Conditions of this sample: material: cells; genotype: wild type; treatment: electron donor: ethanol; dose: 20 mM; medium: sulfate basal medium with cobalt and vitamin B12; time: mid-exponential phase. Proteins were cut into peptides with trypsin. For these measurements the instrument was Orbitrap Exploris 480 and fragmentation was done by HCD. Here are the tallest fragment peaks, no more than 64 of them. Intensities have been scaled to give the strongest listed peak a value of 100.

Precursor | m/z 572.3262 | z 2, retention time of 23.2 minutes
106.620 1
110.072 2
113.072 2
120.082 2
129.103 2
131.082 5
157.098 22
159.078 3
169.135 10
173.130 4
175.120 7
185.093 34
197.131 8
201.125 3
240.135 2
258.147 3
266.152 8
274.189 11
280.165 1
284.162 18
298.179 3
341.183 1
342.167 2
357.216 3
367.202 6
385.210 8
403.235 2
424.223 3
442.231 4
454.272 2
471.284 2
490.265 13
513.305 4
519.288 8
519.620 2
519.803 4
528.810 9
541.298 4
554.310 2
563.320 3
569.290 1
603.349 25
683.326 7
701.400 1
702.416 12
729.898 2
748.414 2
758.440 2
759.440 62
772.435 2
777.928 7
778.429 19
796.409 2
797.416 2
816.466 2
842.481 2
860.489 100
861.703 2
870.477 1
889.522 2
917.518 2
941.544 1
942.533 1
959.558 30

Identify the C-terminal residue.
R, that is, arginine.

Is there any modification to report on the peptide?
Nope.

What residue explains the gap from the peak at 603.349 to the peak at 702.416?
Gap of 99.067 observed, consistent with residue mass 99.068 for valine (V).

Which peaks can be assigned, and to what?
int. TG-CO = 131.082, a2 = 157.098, int. TG = 159.078, int. PV-CO = 169.135, int. VT-CO = 173.130, y1 = 175.120, b2 = 185.093, int. PV = 197.131, int. VT = 201.125, int. VTG-H2O = 240.135, int. VTG = 258.147, b3-H2O = 266.152, y2 = 274.189, int. PVT-H2O = 280.165, b3 = 284.162, int. PVT = 298.179, a4 = 357.216, b4-H2O = 367.202, b4 = 385.210, y3 = 403.235, b5-H2O = 424.223, b5 = 442.231, int. PVTGV = 454.272, y4 = 490.265, a6 = 513.305, y10-H2O++ = 519.803, y10++ = 528.810, b6 = 541.298, parent-H2O++ = 563.320, y5 = 603.349, y6 = 702.416, y7 = 759.440, y8-H2O = 842.481, y8 = 860.489, y9-H2O = 941.544, y9-NH3 = 942.533, y9 = 959.558

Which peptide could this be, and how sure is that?
SPVTGVISEVR, confident, 99%

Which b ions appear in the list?
b2, b3, b4, b5 and b6.

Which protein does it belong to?
Phosphatidylserine decarboxylase proenzyme (psd, A0A4P6HLX4, Solidesulfovibrio carbinolicus), residues 103 to 113.